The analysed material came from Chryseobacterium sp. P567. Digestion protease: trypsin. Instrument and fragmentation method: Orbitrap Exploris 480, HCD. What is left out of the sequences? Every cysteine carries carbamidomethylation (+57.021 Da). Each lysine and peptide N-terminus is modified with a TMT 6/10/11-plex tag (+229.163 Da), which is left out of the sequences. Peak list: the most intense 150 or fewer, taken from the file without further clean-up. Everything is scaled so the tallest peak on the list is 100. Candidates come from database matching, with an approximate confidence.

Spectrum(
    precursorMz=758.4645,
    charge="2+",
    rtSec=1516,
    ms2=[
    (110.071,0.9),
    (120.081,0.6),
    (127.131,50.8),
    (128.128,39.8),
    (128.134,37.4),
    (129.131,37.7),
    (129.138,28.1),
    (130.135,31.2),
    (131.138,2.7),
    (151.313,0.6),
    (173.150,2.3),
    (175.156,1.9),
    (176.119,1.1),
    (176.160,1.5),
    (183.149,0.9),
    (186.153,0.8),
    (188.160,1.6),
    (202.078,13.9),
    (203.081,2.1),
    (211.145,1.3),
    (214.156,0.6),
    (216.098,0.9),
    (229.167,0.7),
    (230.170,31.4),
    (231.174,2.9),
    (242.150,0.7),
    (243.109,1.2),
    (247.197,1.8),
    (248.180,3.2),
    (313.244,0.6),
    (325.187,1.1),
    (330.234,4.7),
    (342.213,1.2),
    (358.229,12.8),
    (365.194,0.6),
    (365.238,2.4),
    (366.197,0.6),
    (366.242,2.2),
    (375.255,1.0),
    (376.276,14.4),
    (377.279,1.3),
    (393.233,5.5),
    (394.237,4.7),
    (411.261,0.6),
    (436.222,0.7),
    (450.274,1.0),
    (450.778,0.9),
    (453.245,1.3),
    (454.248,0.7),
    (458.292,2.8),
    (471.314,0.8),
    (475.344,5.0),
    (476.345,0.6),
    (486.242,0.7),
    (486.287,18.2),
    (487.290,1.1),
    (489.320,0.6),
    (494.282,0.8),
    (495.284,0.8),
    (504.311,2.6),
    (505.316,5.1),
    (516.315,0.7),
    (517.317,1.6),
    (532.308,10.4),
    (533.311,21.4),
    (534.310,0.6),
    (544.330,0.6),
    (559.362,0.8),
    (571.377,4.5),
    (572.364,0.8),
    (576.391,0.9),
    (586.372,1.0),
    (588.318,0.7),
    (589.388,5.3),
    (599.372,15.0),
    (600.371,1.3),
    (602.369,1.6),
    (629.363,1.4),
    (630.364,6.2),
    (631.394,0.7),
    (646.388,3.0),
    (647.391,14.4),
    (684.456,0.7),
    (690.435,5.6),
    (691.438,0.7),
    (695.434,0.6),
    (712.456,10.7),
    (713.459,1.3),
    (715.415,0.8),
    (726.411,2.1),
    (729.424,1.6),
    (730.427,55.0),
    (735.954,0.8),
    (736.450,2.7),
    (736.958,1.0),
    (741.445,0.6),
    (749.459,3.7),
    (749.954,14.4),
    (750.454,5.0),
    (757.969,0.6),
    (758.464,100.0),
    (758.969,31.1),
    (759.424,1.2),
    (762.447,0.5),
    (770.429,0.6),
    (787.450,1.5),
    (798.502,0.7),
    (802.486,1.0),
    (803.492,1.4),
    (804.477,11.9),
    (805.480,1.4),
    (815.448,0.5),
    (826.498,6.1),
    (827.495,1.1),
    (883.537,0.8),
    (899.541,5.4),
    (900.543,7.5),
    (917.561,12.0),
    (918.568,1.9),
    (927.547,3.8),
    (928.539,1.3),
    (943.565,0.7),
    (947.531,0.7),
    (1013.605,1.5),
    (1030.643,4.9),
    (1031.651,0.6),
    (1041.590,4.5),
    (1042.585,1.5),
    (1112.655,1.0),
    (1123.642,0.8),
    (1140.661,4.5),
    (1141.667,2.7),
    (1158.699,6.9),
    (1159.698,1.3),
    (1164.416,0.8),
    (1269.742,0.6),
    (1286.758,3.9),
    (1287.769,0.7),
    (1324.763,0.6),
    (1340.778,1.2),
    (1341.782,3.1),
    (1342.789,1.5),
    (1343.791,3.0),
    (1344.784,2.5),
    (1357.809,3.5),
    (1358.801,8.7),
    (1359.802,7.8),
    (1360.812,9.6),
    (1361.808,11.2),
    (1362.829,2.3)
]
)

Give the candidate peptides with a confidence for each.
1. QQIINTNVK [almost certain, 99%]

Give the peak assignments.
127.131 reporter ion; 128.128 reporter ion; 128.134 reporter ion; 129.131 reporter ion; 129.138 reporter ion; 130.135 reporter ion; 131.138 reporter ion; 214.156 int QI-CO; 216.098 int NT; 230.170 intact tag; 231.174 intact tag iso1; 242.150 int QI; 330.234 a1; 358.229 b1; 376.276 y1; 377.279 y1 iso1; 450.274 y6-H2O(2+); 450.778 y6-H2O(2+) iso1; 458.292 a2; 475.344 y2; 476.345 y2 iso1; 486.287 b2; 487.290 b2 iso1; 571.377 a3; 572.364 y3-NH3; 589.388 y3; 599.372 b3; 600.371 b3 iso1; 684.456 a4; 690.435 y4; 691.438 y4 iso1; 695.434 b4-NH3; 712.456 b4; 713.459 b4 iso1; 749.459 precursor-H2O(2+); 749.954 precursor-NH3(2+); 750.454 precursor-NH3(2+) iso1; 758.464 precursor(2+); 758.969 precursor(2+) iso1; 787.450 y5-NH3; 798.502 a5; 804.477 y5; 805.480 y5 iso1; 826.498 b5; 827.495 b5 iso1; 900.543 y6-NH3; 917.561 y6; 918.568 y6 iso1; 927.547 b6; 1030.643 y7; 1031.651 y7 iso1; 1041.590 b7; 1042.585 b7 iso1; 1140.661 b8; 1141.667 b8 iso1; 1158.699 y8; 1159.698 y8 iso1

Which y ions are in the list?
y1, y2, y3, y4, y5, y6, y7 and y8.

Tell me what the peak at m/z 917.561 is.
m/z 917.561 corresponds to y6, i.e. the last 6 residues (INTNVK), charge 1+.

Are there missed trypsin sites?
There are none.

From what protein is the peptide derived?
Uncharacterized protein (EG352_20400, A0A3G5YWW8, Chryseobacterium indologenes), residues 135 to 143.